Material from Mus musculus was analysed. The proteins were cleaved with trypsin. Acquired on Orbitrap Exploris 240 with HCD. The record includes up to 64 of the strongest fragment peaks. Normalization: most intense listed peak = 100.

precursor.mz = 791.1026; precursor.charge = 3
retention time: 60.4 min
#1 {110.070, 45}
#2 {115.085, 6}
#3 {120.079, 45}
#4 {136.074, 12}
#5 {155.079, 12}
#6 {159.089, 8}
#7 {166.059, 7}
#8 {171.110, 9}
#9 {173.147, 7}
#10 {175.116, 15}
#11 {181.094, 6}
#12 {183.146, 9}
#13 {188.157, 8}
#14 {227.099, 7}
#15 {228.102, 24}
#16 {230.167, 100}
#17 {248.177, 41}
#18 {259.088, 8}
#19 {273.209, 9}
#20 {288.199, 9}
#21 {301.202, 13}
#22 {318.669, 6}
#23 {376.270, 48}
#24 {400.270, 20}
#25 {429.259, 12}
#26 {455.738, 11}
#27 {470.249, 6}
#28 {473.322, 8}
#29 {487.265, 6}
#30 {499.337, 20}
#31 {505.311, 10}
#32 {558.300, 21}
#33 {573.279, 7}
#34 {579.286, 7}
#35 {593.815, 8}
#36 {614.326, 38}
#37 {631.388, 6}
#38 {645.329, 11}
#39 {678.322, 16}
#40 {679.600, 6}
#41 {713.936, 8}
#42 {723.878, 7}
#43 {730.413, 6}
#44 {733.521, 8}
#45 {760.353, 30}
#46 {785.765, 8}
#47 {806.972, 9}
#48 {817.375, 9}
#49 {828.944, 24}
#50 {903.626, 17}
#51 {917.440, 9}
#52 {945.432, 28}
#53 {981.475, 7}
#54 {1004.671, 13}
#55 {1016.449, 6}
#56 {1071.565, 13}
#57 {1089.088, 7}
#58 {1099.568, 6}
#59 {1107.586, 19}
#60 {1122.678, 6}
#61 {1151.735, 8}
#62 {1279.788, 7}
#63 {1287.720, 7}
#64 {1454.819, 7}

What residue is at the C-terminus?
Lysine [K].

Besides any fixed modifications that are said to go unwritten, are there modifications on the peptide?
Yes (a TMT 6/10/11-plex tag on the N-terminus, a TMT 6/10/11-plex tag on K15 and a TMT 6/10/11-plex tag on K16).

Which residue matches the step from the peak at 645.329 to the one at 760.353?
A residue mass of 115.027, that of aspartate (D), matches the observed gap of 115.024.

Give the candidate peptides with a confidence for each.
1. [TMT6plex]-AGAESDGQFQFTGIK[TMT6plex]K[TMT6plex] (prob. 99%)

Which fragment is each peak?
120.079 -> immonium F, 230.167 -> tag ion, 273.209 -> a1, 301.202 -> b1, 376.270 -> y1, 429.259 -> b3, 558.300 -> b4, 631.388 -> y7-H2O^2+, 645.329 -> b5, 713.936 -> y8^2+, 733.521 -> y2, 760.353 -> b6, 817.375 -> b7, 903.626 -> y4, 917.440 -> a8, 945.432 -> b8, 1004.671 -> y5, 1151.735 -> y6, 1279.788 -> y7

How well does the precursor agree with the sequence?
A theoretical m/z of 791.1123 puts the error at -12.3 ppm.

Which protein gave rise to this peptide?
ATP synthase F(0) complex subunit k, mitochondrial (Atp5mk, Q78IK2), residues 2 to 17.

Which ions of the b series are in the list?
b1, b3, b4, b5, b6, b7 and b8.

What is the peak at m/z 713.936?
m/z 713.936: y8^2+, the last 8 residues (FQFTGIKK), charge 2+.